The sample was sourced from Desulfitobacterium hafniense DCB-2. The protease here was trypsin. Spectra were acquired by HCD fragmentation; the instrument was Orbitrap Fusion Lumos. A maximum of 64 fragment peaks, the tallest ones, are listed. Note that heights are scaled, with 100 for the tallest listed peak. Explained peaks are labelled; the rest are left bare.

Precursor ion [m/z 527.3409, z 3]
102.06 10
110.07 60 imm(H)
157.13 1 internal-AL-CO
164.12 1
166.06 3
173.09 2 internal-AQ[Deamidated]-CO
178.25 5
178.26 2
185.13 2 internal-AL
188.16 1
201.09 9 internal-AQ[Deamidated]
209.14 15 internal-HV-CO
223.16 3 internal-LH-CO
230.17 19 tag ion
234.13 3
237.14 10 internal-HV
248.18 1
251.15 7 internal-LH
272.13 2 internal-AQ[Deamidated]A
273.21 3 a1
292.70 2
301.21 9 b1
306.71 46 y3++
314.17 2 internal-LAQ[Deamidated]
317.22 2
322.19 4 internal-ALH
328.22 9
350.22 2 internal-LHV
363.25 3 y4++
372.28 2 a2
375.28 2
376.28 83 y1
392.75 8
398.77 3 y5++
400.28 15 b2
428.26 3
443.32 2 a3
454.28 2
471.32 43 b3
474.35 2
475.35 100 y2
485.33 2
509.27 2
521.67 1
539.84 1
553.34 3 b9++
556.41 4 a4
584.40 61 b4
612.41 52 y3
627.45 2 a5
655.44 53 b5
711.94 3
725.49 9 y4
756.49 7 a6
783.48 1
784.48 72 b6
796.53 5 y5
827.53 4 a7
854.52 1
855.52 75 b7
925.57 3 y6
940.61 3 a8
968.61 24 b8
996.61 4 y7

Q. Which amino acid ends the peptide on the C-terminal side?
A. K = lysine.

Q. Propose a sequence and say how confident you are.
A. [TMT6plex]-AVALAQ[Deamidated]ALHVK[TMT6plex] (99%)

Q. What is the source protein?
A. Hydroxypyruvate isomerase (Dhaf_1174, B8G117), residues 94 to 104.

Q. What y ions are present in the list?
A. y1, y2, y3, y4, y5, y6 and y7.